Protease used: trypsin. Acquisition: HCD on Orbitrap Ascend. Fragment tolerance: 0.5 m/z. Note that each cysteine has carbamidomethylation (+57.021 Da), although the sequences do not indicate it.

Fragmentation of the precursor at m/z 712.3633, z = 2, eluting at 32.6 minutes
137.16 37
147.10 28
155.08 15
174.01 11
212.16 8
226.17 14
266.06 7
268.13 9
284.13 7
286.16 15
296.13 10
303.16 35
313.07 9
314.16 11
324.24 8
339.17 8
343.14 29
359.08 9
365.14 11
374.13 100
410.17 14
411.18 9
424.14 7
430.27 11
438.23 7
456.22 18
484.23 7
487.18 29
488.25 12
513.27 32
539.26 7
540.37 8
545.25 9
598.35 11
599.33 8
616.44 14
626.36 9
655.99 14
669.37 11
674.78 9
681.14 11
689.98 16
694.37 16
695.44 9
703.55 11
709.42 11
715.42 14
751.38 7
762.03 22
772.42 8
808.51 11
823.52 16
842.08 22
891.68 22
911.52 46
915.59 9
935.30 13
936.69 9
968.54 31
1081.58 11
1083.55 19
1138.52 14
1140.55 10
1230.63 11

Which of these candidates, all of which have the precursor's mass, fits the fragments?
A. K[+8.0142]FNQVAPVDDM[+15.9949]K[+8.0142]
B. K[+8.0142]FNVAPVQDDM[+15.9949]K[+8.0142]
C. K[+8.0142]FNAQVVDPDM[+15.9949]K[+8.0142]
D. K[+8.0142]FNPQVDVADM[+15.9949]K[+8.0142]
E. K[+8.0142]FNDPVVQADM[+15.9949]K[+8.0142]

The answer is E. b and y ion matches: 5 for A, 4 for B, 6 for C, 6 for D and 12 for E.

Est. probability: 0.98
Marked peaks: y1-H2O (137.16), y1 (155.08), b2-H2O (266.06), y8^2+ (456.22), y4 (488.25), b4 (513.27), y5-H2O (598.35), y5 (616.44), parent-H2O^2+ (703.55), b6 (709.42), y6 (715.42), b7 (808.51), y8 (911.52), y10 (1140.55)